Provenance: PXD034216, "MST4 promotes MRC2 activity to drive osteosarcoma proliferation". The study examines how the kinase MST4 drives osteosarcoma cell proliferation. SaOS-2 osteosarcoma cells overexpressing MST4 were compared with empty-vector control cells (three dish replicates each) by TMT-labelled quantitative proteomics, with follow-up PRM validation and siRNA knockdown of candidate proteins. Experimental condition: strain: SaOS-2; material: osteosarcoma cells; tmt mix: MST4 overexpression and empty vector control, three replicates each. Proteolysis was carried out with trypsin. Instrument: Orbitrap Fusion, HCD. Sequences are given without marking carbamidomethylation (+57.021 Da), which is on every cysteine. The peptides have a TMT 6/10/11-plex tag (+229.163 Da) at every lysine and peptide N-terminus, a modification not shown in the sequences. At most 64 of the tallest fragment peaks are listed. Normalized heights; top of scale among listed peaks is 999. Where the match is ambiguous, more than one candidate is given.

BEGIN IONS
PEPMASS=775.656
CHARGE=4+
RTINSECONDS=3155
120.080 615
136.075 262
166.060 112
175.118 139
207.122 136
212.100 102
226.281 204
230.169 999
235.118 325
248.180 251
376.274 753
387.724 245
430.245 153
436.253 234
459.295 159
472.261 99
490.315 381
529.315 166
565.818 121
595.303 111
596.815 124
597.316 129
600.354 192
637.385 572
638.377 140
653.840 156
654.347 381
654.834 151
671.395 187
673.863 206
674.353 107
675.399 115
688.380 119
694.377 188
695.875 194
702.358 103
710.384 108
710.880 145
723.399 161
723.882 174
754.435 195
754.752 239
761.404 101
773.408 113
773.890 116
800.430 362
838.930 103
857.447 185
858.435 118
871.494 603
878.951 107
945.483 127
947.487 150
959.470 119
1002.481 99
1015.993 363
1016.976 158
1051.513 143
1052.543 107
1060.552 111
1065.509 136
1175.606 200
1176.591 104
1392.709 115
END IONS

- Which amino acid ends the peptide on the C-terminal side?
  K, that is, lysine.

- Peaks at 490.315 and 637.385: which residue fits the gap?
  A gap of 147.070 fits phenylalanine (F), residue mass 147.068.

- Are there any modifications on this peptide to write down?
  Yes, modified as follows: deamidation on N9.

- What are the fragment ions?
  {"376.274": "y1 +K", "490.315": "y2 +N", "637.385": "y3 +F", "387.724": "y4++ +H", "871.494": "y5 +P", "436.253": "y5++", "430.245": "b2 +AE", "529.315": "b3 +V", "600.354": "b4 +A", "671.395": "b5 +A", "800.430": "b6 +E", "947.487": "b7 +F", "1175.606": "b9 +LN[Deamidated]", "723.882": "b11++ +DR", "773.408": "b12++ +V", "878.951": "b14++ +PN", "1015.993": "b16++ +CN", "1065.509": "b17++ +V", "207.122": "int(PH-CO)", "212.100": "int(PN)", "235.118": "int(PH)", "120.080": "immonium F", "230.169": "intact tag"}

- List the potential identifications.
  AEVAAEFLN[Deamidated]DRVPNCNVVPHFNK
Reliability: 0.95
Next best: -

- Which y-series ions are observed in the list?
  y1, y2, y3, y4 and y5.

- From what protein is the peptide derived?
  NEDD8-activating enzyme E1 catalytic subunit (UBA3, Q8TBC4), residues 125 to 147.

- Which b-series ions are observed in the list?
  b2, b3, b4, b5, b6, b7, b9, b11, b12, b14, b16 and b17.